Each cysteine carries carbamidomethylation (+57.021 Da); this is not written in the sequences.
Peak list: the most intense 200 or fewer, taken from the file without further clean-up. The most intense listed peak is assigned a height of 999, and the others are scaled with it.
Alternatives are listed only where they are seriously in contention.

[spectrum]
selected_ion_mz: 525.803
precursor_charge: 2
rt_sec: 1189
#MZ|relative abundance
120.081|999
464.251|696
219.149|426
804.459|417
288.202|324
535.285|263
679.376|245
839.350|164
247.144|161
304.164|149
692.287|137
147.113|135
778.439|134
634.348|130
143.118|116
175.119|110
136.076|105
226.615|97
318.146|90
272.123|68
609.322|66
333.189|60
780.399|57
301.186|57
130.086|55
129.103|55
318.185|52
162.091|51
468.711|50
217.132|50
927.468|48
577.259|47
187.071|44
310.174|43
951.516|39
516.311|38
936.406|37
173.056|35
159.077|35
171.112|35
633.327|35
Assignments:
imm. F 120.081
y4 464.251
a2 219.149
y8 804.459
y5 535.285
b2 247.144
b3 304.164
y1 147.113
y6 634.348
int GL-CO 143.118
imm. Y 136.076
int PGY 318.146
y1-NH3 130.086
y1-H2O 129.103
y2 310.174
y9 951.516
b5 516.311
int GL 171.112
Interpretation: VFGLVAPGYK [almost certain]
Calculated mass: 1049.5910 Da | Bond coverage: 8 of 9 | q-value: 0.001 | Protein: Nitrite reductase (NADH) large subunit (nirB, P08201) | Position in protein: 289-298 | Taxon: Escherichia coli

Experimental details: Sample species: Escherichia coli. Proteins were subjected to digestion with trypsin. Fragmentation technique: HCD.